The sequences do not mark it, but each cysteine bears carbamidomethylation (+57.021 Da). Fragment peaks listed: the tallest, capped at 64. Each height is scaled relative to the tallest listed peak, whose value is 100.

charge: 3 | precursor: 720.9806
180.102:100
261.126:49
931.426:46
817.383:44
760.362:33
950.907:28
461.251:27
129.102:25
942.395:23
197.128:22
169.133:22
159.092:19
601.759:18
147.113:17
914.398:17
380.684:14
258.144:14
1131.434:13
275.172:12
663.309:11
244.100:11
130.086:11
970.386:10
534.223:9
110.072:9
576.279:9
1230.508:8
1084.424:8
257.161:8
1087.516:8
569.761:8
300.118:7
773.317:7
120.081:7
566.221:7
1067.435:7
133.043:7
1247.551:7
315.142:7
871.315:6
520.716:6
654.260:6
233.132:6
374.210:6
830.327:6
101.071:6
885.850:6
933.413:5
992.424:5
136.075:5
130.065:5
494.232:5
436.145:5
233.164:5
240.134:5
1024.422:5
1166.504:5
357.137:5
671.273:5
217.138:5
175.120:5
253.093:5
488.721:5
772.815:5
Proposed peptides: {"LM(+15.99)LQDHCCGVNGPSDWQK": 0.99}
Modifications: oxidation on M2; Formula: C89H137N27O30S3; Calculated monoisotopic mass: 2159.9187 Da; Precursor mass error: +0.6 ppm; Cleavages seen: 16 of 17; Protein match: Uroplakin-1b (Upk1b, Q9Z2C6); Residues whose order the peaks leave open: H6-C7
Interpreted peaks: 101.071 (immonium Q) | 110.072 (immonium H) | 129.102 (y1-H2O+) | 130.086 (y1-NH3+) | 133.043 (immonium C(cam)) | 147.113 (y1+) | 159.092 (immonium W) | 197.128 (b2-CH4SO+) | 233.132 (a2+) | 253.093 (DH internal) | 257.161 (y2-H2O+) | 258.144 (y2-NH3+) | 261.126 (b2+) | 275.172 (y2+) | 300.118 (PSD internal) | 315.142 (WQ internal) | 374.210 (b3+) | 380.684 (y6++) | 461.251 (y3+) | 494.232 (LQDH internal) | 566.221 (b9++) | 576.279 (y4+) | 663.309 (y5+) | 760.362 (y6+) | 772.815 (y13++) | 773.317 (y13++ isotope) | 817.383 (y7+) | 830.327 (y14++) | 885.850 (y15-NH3++) | 931.426 (y8+) | 942.395 (y16-NH3++) | 950.907 (y16++) | 992.424 (y17-CH4SO++) | 1024.422 (y17++) | 1067.435 (b9-CH4SO+) | 1087.516 (y10+) | 1131.434 (b9+) | 1166.504 (b10-CH4SO+) | 1230.508 (b10+) | 1247.551 (y11+)

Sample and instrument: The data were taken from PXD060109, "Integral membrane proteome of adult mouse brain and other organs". Origin (species): Mus musculus. Experimental condition: genotype: wild type; material: bladder; extract: integral membrane fraction (carbonate-extracted); time: adult. The peptides result from digestion with trypsin.